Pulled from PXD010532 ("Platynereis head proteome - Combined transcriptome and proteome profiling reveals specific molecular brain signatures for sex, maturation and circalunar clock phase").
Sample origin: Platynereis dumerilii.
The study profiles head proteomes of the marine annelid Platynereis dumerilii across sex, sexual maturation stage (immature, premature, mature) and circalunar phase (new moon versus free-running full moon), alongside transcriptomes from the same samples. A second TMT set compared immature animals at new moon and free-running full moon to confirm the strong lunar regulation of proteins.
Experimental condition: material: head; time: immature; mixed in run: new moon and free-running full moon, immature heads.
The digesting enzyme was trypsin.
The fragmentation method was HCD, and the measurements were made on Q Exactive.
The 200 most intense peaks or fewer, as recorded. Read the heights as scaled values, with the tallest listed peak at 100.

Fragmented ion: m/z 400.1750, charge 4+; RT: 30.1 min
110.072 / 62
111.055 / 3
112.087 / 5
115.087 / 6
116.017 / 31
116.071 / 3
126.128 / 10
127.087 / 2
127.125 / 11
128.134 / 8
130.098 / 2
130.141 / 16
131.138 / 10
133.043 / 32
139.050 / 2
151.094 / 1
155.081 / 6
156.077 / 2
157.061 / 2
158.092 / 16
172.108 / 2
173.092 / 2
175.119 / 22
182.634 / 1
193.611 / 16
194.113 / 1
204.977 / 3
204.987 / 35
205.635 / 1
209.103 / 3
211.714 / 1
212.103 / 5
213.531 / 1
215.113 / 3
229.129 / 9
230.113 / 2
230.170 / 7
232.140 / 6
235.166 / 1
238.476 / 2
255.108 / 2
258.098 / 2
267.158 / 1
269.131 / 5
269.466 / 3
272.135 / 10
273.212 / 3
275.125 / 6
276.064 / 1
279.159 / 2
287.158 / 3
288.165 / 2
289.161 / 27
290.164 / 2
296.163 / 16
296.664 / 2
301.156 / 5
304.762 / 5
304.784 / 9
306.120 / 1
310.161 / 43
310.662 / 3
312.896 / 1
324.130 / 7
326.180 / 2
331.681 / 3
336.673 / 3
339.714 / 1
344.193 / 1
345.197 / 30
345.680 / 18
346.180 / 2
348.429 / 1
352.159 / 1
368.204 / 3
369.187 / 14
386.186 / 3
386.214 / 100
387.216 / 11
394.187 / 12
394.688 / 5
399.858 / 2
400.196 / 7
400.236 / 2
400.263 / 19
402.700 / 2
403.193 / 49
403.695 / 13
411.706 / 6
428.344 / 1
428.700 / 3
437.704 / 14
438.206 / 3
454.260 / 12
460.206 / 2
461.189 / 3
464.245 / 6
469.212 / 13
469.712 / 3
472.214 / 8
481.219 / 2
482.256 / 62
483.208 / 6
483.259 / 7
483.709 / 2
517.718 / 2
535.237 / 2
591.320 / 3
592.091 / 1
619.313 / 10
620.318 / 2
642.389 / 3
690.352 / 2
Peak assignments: 175.119 -> y1 +R | 232.140 -> y2 +G | 289.161 -> y3 +G | 386.214 -> y4 +P | 193.611 -> y4(2+) | 345.197 -> b1 +(+229.16)-D | 482.256 -> b2 +H | 619.313 -> b3 +H | 310.161 -> b3(2+) | 690.352 -> b4 +A | 345.680 -> b4(2+) | 403.193 -> b5(2+) +D | 269.131 -> b5(3+) | 483.208 -> b6(2+) +C(+57.02) | 158.092 -> y1-17 | 215.113 -> y2-17 | 272.135 -> y3-17 | 368.204 -> y4-18 | 369.187 -> y4-17 | 464.245 -> b2-18 | 301.156 -> b3-18(2+) | 336.673 -> b4-18(2+) | 394.187 -> b5-18(2+) | 517.718 -> b7-18(2+) | 454.260 -> a2 | 591.320 -> a3 | 127.087 -> internal PG-28 | 155.081 -> internal PG | 209.103 -> internal HA | 212.103 -> internal PGG | 275.125 -> internal HH | 276.064 -> internal DC(+57.02) | 324.130 -> internal HAD | 461.189 -> internal HHAD | 110.072 -> imm H | 112.087 -> imm R-17 | 133.043 -> imm C(cam) | 230.170 -> whole tag | 126.128 -> tag reporter | 127.125 -> tag reporter | 128.134 -> tag reporter | 130.141 -> tag reporter | 131.138 -> tag reporter | 194.113 -> y4(2+) M+1 | 269.466 -> b5(3+) M+1 | 290.164 -> y3 M+1 | 310.662 -> b3(2+) M+1 | 346.180 -> b4(2+) M+1 | 387.216 -> y4 M+1 | 394.688 -> b5-18(2+) M+1 | 403.695 -> b5(2+) M+1 | 483.259 -> b2 M+1 | 483.709 -> b6(2+) M+1 | 620.318 -> b3 M+1
Assignment: (+229.16)-DHHADC(+57.02)SC(+57.02)PGGR
Conf.: high, 99%
Intensity explained: 73%
Bond coverage: 10 of 11
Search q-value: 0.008
From protein: Giant globin linker protein (L2a, A0A7U1GJL6)
Position in protein: 20-31
Measured neutral mass: 1596.671 Da